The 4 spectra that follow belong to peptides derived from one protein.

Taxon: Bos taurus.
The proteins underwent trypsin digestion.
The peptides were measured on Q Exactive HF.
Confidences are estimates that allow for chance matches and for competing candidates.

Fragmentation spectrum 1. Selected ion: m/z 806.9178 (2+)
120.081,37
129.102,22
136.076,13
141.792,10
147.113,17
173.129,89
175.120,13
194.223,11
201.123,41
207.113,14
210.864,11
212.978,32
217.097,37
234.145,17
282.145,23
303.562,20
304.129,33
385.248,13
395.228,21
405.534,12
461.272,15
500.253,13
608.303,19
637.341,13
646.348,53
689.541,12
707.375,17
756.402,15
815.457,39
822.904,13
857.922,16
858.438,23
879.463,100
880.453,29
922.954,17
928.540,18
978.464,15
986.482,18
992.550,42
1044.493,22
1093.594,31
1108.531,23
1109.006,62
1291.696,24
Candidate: FSSPTTIATVM[Oxidation]NLSK - almost certain
Fragment annotation: 147.113 is y1+ | 234.145 is y2+ | 461.272 is y4+ | 608.303 is y5+ | 707.375 is y6+ | 879.463 is y8+ | 992.550 is y9+ | 1093.594 is y10+ | 1291.696 is y12+ | 646.348 is y12++ | 129.102 is y1-H2O+ | 815.457 is y8-CH4SO+ | 928.540 is y9-CH4SO+ | 637.341 is y12-H2O++ | 217.097 is b2-H2O+ | 304.129 is b3-H2O+ | 207.113 is a2+ | 173.129 is int TV-CO | 201.123 is int TV | 385.248 is int IATV | 120.081 is immonium F

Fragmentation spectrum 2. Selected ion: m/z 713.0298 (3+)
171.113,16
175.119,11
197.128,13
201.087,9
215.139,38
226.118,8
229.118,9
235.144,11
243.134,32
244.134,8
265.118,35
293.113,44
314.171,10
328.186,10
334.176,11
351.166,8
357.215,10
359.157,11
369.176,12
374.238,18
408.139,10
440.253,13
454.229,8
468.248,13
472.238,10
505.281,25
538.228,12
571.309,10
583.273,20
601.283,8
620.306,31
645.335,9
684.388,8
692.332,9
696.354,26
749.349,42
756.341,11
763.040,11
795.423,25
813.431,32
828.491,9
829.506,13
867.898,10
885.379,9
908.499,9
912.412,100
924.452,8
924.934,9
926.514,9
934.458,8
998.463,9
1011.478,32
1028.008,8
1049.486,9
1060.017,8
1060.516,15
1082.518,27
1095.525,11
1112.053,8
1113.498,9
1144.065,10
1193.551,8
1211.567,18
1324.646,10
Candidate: ELSGVDLVIEAVYEDMNLK - almost certain
Fragment annotation: 374.238 is y3+ | 505.281 is y4+ | 620.306 is y5+ | 749.349 is y6+ | 912.412 is y7+ | 1011.478 is y8+ | 1082.518 is y9+ | 1211.567 is y10+ | 1324.646 is y11+ | 243.134 is b2+ | 601.283 is b6+ | 813.431 is b8+ | 926.514 is b9+ | 357.215 is y3-NH3+ | 1193.551 is y10-H2O+ | 369.176 is b4-H2O+ | 468.248 is b5-H2O+ | 583.273 is b6-H2O+ | 696.354 is b7-H2O+ | 795.423 is b8-H2O+ | 215.139 is a2+ | 201.087 is int EA | 229.118 is int DL | 265.118 is int YE-CO | 293.113 is int YE | 314.171 is int IEA | 328.186 is int VDL | 359.157 is int SGVD | 408.139 is int YED
Likely also present: GIYETPAGTILYHAHLDIEAFTM[Oxidation]DR (4+), giving 171.113 is b2+ | 175.119 is y1+ | 334.176 is b3+ | 538.228 is y4+ | 885.379 is y7+ | 998.463 is y8+

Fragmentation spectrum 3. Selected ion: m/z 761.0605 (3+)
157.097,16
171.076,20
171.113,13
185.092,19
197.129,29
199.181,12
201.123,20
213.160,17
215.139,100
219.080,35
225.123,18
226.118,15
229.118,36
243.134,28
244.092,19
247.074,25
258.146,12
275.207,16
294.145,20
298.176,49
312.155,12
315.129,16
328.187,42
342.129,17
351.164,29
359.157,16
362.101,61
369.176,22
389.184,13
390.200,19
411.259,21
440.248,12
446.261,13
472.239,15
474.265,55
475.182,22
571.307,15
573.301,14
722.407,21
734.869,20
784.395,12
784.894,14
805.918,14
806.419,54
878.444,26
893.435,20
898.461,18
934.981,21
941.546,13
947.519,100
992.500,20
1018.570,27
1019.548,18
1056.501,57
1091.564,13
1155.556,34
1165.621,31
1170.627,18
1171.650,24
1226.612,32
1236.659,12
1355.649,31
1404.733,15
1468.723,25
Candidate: ELSGVDLVIEAVYEDM[Oxidation]NLKK - almost certain
Fragment annotation: 275.207 is y2+ | 893.435 is y7+ | 1056.501 is y8+ | 1155.556 is y9+ | 1226.612 is y10+ | 1355.649 is y11+ | 1468.723 is y12+ | 734.869 is y12++ | 784.395 is y13++ | 898.461 is y15++ | 243.134 is b2+ | 992.500 is y8-CH4SO+ | 1091.564 is y9-CH4SO+ | 1404.733 is y12-CH4SO+ | 225.123 is b2-H2O+ | 312.155 is b3-H2O+ | 369.176 is b4-H2O+ | 215.139 is a2+ | 258.146 is int LSG | 328.187 is int VDL | 359.157 is int SGVD | 784.894 is y13++ M+1
Likely also present: DMDLVEVNEAFAPQYLAVEK (3+), giving 247.074 is b2+ | 362.101 is b3+ | 446.261 is y4+ | 475.182 is b4+ | 722.407 is y6+ | 947.519 is y8+ | 1165.621 is y10+ | 1236.659 is y11+

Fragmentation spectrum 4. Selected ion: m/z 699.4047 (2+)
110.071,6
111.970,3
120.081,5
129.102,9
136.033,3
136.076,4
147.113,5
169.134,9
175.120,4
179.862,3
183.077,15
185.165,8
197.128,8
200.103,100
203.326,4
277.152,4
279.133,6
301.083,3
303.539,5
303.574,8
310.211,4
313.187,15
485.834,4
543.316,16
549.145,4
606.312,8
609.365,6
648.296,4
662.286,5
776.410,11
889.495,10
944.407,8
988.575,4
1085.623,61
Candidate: AQIPVIAVESDKK - almost certain
Fragment annotation: 147.113 is y1+ | 606.312 is y5+ | 776.410 is y7+ | 889.495 is y8+ | 988.575 is y9+ | 1085.623 is y10+ | 543.316 is y10++ | 200.103 is b2+ | 313.187 is b3+ | 129.102 is y1-H2O+ | 183.077 is b2-NH3+ | 169.134 is int PV-CO | 197.128 is int PV | 310.211 is int IPV | 609.365 is int PVIAVE

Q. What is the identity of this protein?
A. Peroxisomal bifunctional enzyme (EHHADH, A0AAA9SND8).

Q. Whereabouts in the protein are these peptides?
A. AQIPVIAVESDKK (319-331), ELSGVDLVIEAVYEDMNLK (371-389), ELSGVDLVIEAVYEDMNLKK (371-390), FSSPTTIATVMNLSK (450-464).

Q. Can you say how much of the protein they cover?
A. Sequence coverage: 48/723 residues, 7%.